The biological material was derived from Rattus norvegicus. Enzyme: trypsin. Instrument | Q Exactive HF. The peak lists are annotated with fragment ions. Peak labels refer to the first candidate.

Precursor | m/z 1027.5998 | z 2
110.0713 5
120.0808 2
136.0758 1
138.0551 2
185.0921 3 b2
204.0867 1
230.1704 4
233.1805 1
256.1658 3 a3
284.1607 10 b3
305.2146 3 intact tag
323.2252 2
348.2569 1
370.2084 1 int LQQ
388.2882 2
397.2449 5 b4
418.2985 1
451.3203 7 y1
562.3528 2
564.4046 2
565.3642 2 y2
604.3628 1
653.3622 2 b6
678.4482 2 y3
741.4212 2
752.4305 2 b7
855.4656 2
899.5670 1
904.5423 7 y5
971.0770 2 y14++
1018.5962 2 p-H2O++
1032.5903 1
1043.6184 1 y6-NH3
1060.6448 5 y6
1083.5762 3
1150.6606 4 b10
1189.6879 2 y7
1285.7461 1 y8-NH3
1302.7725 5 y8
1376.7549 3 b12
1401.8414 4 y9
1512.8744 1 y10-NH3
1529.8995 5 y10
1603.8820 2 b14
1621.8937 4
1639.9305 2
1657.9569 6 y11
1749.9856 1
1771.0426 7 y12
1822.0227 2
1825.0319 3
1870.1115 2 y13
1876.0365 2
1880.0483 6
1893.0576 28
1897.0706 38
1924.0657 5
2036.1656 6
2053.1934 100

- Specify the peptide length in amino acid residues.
  15 residues long.

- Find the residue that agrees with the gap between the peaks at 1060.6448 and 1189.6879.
  That is a gap of 129.0431, so it matches glutamate (E) (residue mass 129.0426).

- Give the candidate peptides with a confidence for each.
  #1 (+42.01)-AAVLQQVLERPELNK(+304.21) | confident